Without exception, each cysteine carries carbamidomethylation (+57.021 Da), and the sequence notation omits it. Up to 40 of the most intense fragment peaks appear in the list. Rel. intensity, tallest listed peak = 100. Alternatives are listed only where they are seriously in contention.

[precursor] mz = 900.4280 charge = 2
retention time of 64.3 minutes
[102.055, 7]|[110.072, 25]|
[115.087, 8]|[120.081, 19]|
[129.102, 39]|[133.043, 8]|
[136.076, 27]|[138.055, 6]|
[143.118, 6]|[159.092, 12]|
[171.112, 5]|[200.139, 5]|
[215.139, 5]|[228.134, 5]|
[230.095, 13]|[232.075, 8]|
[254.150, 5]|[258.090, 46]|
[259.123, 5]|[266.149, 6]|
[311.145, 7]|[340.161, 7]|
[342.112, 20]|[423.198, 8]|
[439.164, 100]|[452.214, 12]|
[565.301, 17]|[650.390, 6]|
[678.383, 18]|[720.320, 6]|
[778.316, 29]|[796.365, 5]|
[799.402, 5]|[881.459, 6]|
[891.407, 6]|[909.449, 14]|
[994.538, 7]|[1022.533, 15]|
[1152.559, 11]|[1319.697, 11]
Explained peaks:
- 342.112: y2 +CY
- 439.164: y3 +P
- 778.316: y7
- 891.407: y8 +L
- 232.075: b2 +AC
- 796.365: b8
- 909.449: b9 +I
- 1022.533: b10 +L
- 881.459: a9
- 994.538: a10
- 266.149: internal-PPA
- 340.161: internal-PNGA
- 452.214: internal-PPAGE
- 565.301: internal-PPAGEI
- 102.055: E immonium
- 133.043: C(cam) immonium
- 136.076: Y immonium
Suggested sequence: ACLPPAGEILPNGAPCY
P(correct): 90%
PTMs: only the fixed ones | Chemical formula: C79H122N20O24S2 | Precursor mass error: +1.8 ppm | Matched intensity: 52% | Backbone bonds with an ion: 6 of 16 | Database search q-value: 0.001 | Residues the ladder does not order: A1-C2, L3-E8, P11-A14, C16-Y17

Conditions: The sample analysed here came from Mus musculus. There was no protease digestion in this experiment. These spectra were measured on Q Exactive.